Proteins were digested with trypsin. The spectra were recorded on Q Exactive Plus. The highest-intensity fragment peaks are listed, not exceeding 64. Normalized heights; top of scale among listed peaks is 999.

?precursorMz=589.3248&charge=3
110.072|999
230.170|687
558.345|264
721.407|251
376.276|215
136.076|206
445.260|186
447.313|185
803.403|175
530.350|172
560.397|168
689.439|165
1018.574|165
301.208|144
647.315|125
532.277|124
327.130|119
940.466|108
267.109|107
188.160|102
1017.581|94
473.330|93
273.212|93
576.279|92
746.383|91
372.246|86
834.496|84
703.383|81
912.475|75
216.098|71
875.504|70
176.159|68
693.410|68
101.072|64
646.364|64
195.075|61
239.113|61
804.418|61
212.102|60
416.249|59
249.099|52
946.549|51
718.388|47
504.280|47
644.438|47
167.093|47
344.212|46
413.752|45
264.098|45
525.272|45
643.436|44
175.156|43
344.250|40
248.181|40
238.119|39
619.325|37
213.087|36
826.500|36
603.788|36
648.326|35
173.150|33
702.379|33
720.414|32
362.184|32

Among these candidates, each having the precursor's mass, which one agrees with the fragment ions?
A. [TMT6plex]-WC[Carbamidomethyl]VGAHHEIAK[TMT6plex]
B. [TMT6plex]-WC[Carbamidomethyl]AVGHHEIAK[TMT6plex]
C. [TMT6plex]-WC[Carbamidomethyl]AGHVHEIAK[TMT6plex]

Final answer: B, [TMT6plex]-WC[Carbamidomethyl]AVGHHEIAK[TMT6plex]. In terms of matched b and y ions, the counts are 11 for A, 13 for B and 11 for C.

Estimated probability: 0.99
Identified fragments:
imm(H): 110.072
tag ion: 230.170
y1: 376.276
y5(2+): 413.752
b1: 416.249
y2: 447.313
y3: 560.397
b2: 576.279
b8(2+): 603.788
a3: 619.325
b3: 647.315
y4: 689.439
a4: 718.388
b4: 746.383
b5: 803.403
y5: 826.500
a6: 912.475
b6: 940.466
Looks chimeric with: [TMT6plex]-AAC[Carbamidomethyl]LGPK[TMT6plex]/2 at m/z 587.86, with b2 372.246, y2 473.330, y3 530.350, b3 532.277, y4 643.436, b5 702.379